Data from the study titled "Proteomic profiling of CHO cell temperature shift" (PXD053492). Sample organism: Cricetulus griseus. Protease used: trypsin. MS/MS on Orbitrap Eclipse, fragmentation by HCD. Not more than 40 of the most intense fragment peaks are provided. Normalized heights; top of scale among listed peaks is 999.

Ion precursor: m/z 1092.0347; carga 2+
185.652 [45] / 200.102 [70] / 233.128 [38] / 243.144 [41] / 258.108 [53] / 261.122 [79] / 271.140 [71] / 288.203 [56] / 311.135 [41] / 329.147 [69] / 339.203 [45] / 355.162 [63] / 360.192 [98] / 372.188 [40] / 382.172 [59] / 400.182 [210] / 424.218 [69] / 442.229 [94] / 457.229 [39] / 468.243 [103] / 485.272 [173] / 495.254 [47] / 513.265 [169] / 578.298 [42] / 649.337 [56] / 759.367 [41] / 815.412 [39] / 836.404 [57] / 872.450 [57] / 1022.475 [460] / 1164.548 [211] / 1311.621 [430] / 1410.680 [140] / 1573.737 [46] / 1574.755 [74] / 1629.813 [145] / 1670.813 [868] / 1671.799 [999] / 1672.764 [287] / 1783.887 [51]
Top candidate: AAGAELPYVFAAPESYEELR - near certain
PTMs: none
Matched intensity: 63%
Cleavages seen: 10 of 19
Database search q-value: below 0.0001
Precursor neutral mass: 2182.055 Da
Residues whose order the peaks leave open: A1-G3, P13-E18, L19-R20
Assignments: y14 1670.81 | y8 1022.48 | y11 1311.62 | y10 1164.55 | b5 400.18 | a6 485.27 | b6 513.27 | y12 1410.68 | int. PYV 360.19 | int. PY 261.12 | b4 271.14 | b3 200.10 | int. AGAE 329.15 | b5-H2O 382.17 | b9 872.45 | y2 288.20 | int. PYVFAA 649.34 | int. GAE 258.11 | y15 1783.89 | b6-H2O 495.25 | y13 1573.74 | int. PYVFA 578.30 | a4 243.14 | a5 372.19 | int. PY-CO 233.13